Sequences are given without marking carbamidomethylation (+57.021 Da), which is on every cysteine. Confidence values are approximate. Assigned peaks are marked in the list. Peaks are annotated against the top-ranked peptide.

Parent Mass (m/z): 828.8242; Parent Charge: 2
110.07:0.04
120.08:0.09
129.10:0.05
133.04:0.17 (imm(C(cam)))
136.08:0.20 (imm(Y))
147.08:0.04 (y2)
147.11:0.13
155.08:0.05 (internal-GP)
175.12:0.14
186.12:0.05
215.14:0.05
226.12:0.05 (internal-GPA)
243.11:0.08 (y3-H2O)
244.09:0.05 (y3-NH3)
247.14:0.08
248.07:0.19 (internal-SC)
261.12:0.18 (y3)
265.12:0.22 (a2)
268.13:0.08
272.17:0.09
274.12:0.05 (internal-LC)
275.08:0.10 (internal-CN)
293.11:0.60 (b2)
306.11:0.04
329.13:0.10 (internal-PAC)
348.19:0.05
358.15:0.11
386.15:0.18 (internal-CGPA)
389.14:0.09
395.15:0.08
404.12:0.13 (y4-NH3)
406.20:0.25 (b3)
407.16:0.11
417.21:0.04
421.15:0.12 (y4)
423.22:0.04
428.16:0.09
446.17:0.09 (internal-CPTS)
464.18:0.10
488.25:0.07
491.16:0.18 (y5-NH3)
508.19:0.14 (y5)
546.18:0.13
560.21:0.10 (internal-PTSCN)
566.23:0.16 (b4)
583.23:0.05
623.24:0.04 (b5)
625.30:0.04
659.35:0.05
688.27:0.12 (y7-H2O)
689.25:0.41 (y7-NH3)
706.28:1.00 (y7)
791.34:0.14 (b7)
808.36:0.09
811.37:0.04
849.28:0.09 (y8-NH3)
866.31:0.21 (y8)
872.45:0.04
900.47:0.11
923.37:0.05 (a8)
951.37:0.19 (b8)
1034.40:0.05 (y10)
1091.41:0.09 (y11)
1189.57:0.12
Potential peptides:
1. YELCGPACPTSCNGA (confidence 99%)
Mods: only the fixed ones
Elemental formula: C66H101N19O25S3
Cleavages seen: 10 of 14
Source protein: IgGFc-binding protein (FCGBP, Q9Y6R7)
Protein positions: 751-765
Protein's organism: Homo sapiens
Stretches of unproven order: Y1-E2, P6-A7, P9-T10, G14-A15

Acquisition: The sample derives from Homo sapiens. Recorded for this sample: material: colorectal tissue, microdissected cells (FFPE); clinical group: adenoma. Fragmentation: HCD.